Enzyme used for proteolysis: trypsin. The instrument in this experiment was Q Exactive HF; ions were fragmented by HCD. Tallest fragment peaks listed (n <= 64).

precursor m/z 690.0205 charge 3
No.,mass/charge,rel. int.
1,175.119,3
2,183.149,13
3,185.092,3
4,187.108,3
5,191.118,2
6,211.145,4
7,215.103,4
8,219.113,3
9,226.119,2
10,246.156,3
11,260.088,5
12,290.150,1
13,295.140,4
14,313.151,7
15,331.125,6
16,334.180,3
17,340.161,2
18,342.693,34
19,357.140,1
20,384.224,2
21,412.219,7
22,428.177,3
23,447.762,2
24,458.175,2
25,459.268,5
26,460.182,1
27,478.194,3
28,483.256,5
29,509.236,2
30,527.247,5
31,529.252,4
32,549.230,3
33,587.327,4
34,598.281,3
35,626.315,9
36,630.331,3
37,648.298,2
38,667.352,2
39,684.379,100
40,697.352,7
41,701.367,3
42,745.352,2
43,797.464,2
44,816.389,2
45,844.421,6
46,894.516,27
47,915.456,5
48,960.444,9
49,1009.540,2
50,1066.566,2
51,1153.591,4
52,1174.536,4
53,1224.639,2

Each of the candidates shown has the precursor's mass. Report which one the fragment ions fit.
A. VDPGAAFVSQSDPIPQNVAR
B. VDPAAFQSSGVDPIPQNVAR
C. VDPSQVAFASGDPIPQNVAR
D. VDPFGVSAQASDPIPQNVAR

Answer: C

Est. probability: 0.99
Annotation:
m/z 175.119: y1+
m/z 183.149: PI-CO internal
m/z 185.092: PS internal
m/z 187.108: a2+
m/z 191.118: AF-CO internal
m/z 211.145: PI internal
m/z 215.103: b2+
m/z 219.113: AF internal
m/z 226.119: PQ internal
m/z 246.156: y2+
m/z 260.088: SGD internal
m/z 290.150: AFA internal
m/z 295.140: PSQ-H2O internal
m/z 313.151: PSQ internal
m/z 331.125: ASGD internal
m/z 334.180: y6-NH3++
m/z 340.161: PQN internal
m/z 342.693: y6++
m/z 357.140: SGDP internal
m/z 412.219: PSQV internal
m/z 428.177: DPSQ internal
m/z 447.762: y8++
m/z 459.268: y4+
m/z 483.256: PSQVA internal
m/z 509.236: b5-H2O+
m/z 527.247: b5+
m/z 587.327: y5+
m/z 626.315: b6+
m/z 667.352: y6-NH3+
m/z 684.379: y6+
m/z 697.352: b7+
m/z 797.464: y7+
m/z 844.421: b8+
m/z 894.516: y8+
m/z 915.456: b9+
m/z 1009.540: y9+
m/z 1066.566: y10+
m/z 1153.591: y11+
m/z 1174.536: b12+
m/z 1224.639: y12+